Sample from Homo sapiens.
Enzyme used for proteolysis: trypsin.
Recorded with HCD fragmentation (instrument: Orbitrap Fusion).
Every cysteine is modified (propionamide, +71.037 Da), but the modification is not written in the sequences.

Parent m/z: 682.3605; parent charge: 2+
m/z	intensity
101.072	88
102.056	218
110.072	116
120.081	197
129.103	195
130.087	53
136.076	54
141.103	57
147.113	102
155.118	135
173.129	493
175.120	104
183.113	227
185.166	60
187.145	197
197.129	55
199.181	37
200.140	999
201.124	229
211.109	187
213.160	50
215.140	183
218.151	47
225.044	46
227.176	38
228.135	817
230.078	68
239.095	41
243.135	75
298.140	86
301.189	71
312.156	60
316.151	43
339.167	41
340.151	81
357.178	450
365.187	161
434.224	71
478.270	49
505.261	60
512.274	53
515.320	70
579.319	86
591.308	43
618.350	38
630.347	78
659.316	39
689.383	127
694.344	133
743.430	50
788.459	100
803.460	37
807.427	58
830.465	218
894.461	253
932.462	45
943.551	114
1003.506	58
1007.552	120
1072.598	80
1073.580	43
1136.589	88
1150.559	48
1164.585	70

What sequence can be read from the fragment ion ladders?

Neutral mass 1362.706 Da (precursor m/z 682.3605, 2+).

y series (read from the C-terminus; start 19.018, water plus a proton):
y1 147.113: +128.095 = K
y2 218.151: +71.038 = A
y3 365.187: +147.036 = M(+15.99)
y4 478.270: +113.083 = L/I
y5 579.319: +101.049 = T
y6 694.344: +115.025 = D
y7 807.427: +113.083 = L/I
y8 894.461: +87.034 = S
y9 1007.552: +113.091 = L/I
y10 1136.589: +129.037 = E
Gap between the last y ion and the whole peptide (MH+): 227.12 = a mass that would fit A + R, or L/I + N, or Q + V

We read the b series from the N-terminus, starting from a proton (1.007):
b2 228.135: +227.128 = a mass that would fit A + R, or L/I + N, or Q + V
b3 357.178: +129.043 = E

Result: <227.128>ELSLDTLM[Oxidation]AK, incomplete where a mass is shown. L is written for L/I.

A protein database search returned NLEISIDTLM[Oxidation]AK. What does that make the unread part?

227.128: NL, 227.127 by calculation
The whole peptide comes to 1362.706 Da, against 1362.706 measured.

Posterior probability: 99%
Peaks accounted for:
immonium E 102.056
y1-H2O 129.103
y1-NH3 130.087
y1 147.113
int TL-CO 187.145
int TL-H2O 197.129
a2 200.140
y2-NH3 201.124
b2-NH3 211.109
int TL 215.140
y2 218.151
b2 228.135
int LE 243.135
int SID-H2O 298.140
y3-CH4SO 301.189
int SID 316.151
b3-H2O 339.167
b3-NH3 340.151
b3 357.178
y3 365.187
y4 478.270
y5-CH4SO 515.320
y5 579.319
y6-CH4SO 630.347
y6 694.344
y7-CH4SO 743.430
y7 807.427
y8-CH4SO 830.465
y8 894.461
y9-CH4SO 943.551
y9 1007.552
y10-CH4SO 1072.598
y10 1136.589